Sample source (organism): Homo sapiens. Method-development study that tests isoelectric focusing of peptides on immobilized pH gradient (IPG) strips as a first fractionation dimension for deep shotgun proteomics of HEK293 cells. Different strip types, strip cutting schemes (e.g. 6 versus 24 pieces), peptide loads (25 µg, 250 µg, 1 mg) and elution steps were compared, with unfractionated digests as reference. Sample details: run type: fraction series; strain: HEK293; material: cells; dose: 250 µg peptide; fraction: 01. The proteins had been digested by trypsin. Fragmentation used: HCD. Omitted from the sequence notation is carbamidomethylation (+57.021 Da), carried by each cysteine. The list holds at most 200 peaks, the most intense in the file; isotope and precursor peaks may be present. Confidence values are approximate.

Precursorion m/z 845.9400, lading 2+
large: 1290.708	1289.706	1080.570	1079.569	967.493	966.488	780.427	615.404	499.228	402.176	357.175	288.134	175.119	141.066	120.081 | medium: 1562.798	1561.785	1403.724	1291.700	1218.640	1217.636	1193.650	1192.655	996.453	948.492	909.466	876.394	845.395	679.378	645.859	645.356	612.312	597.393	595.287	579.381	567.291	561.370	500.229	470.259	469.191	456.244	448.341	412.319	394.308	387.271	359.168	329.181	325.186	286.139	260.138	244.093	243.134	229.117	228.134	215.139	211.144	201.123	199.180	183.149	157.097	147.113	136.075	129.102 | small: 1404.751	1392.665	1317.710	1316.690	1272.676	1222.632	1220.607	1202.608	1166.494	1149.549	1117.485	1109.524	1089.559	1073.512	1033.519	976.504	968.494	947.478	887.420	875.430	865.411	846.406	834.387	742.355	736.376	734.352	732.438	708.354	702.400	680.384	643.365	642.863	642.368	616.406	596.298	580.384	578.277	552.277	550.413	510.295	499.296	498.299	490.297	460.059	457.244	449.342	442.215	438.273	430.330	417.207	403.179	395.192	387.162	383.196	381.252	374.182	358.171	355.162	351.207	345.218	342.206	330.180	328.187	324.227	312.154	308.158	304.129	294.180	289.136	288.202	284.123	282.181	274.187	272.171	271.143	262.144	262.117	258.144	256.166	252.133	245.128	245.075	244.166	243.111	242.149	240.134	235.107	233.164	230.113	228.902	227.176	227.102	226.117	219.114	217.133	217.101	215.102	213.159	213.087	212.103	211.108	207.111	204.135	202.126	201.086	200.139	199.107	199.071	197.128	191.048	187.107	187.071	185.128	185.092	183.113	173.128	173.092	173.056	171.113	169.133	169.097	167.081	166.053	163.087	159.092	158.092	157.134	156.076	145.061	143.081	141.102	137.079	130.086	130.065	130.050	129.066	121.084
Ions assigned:
175.12: y1 +R
274.19: y2 +V
387.27: y3 +L
679.38: y5 +YE
780.43: y6 +T
909.47: y7 +E
966.49: y8 +G
1079.57: y9 +L
1192.66: y10 +L
1289.71: y11 +P
645.36: y11 2+
141.07: b1 +[Carbamyl]-P
288.13: b2 +F
402.18: b3 +N
499.23: b4 +P
612.31: b5 +L
158.09: y1-NH3
498.30: y4-H2O
1272.68: y11-NH3
595.29: b5-NH3
260.14: a2
374.18: a3
171.11: int. LG
183.15: int. PL-CO
187.07: int. GE
199.18: int. LL-CO
211.14: int. PL
212.10: int. NP
213.16: int. LV
215.14: int. EL-CO
227.18: int. LL
243.13: int. EL
262.12: int. FN
324.23: int. PLL
325.19: int. NPL
359.17: int. FNP
438.27: int. NPLL
120.08: F immonium
136.08: Y immonium
121.08: F immonium 13C
137.08: Y immonium 13C
289.14: b2 13C
403.18: b3 13C
500.23: b4 13C
645.86: y11 2+ 13C
680.38: y5 13C
967.49: y8 13C
968.49: y8 13C2
1080.57: y9 13C
1193.65: y10 13C
1290.71: y11 13C
1291.70: y11 13C2
Peptide: [Carbamyl]-PFNPLLGETYELVR [firm]
Modifications: carbamylation on the N-terminus
Elemental formula: C78H119N19O23
Monoisotopic mass: 1689.8726 Da
Share of listed intensity explained: 58%
Bonds covered: 12 of 13
Protein: Oxysterol-binding protein-related protein 1 (OSBPL1A, Q9BXW6)
Protein positions: 624-637
Species: Homo sapiens
Observed mass: 1689.865 Da